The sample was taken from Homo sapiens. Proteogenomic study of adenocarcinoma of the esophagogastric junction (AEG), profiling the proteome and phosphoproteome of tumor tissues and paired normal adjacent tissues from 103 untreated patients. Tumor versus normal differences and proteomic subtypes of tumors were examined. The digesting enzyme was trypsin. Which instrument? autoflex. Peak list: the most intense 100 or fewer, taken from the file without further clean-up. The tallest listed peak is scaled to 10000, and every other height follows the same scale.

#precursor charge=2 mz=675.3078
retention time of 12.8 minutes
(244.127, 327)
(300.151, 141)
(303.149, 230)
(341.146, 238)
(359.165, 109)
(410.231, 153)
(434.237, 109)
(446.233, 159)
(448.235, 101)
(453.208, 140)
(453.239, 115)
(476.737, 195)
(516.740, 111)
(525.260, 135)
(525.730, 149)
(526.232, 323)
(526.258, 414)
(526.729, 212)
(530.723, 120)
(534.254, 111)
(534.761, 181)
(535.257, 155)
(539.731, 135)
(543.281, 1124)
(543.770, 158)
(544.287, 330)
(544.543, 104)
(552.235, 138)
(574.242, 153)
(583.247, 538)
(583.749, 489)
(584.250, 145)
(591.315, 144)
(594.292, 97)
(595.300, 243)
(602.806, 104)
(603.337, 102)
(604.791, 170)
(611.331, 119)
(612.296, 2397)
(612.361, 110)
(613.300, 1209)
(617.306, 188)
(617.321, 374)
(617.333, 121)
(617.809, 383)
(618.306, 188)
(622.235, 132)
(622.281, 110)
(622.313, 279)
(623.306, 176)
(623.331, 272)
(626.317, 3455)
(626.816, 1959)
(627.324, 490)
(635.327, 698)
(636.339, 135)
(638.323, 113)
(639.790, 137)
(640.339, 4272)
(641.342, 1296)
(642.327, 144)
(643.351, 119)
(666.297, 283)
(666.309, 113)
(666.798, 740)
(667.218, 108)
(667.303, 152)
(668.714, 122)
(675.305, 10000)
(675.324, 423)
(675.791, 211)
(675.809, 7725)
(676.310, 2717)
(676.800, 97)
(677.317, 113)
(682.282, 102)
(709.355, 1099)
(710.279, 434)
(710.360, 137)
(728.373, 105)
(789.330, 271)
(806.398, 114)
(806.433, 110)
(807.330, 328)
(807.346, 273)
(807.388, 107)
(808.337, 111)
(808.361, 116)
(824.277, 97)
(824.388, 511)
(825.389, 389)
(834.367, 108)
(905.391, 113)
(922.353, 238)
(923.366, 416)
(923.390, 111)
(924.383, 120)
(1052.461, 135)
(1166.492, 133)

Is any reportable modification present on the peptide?
Yes, the peptide is modified: phosphorylation on S6.

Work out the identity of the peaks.
244.127 (int. DK) | 300.151 (b3) | 446.233 (y4) | 476.737 (y9-H3PO4++) | 525.260 (b5-H2O) | 525.730 (y9++) | 526.258 (b5-NH3) | 534.254 (y10-H3PO4++) | 543.281 (b5) | 544.287 (b5 13C) | 574.242 (y10-H2O++) | 583.247 (y10++) | 583.749 (y10++ 13C) | 584.250 (y10++ 13C2) | 612.296 (b6-H3PO4) | 613.300 (b6-H3PO4 13C) | 623.306 (y6-NH3) | 626.317 (p-H3PO4++) | 626.816 (p-H3PO4++ 13C) | 639.790 (y11++) | 640.339 (y6) | 641.342 (y6 13C) | 666.309 (p-H2O++) | 666.798 (p-NH3++) | 667.303 (p-NH3++ 13C) | 675.305 (p++) | 675.809 (p++ 13C) | 676.310 (p++ 13C2) | 682.282 (a6) | 709.355 (b7-H3PO4) | 710.279 (b6) | 710.360 (b7-H3PO4 13C) | 789.330 (b7-H2O) | 806.398 (b8-H3PO4) | 807.330 (b7) | 807.346 (y7) | 808.337 (b7 13C) | 824.388 (y8-H3PO4) | 825.389 (y8-H3PO4 13C) | 922.353 (y8)

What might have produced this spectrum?
* ALDKDS[Phospho]PPPSSR [0.99]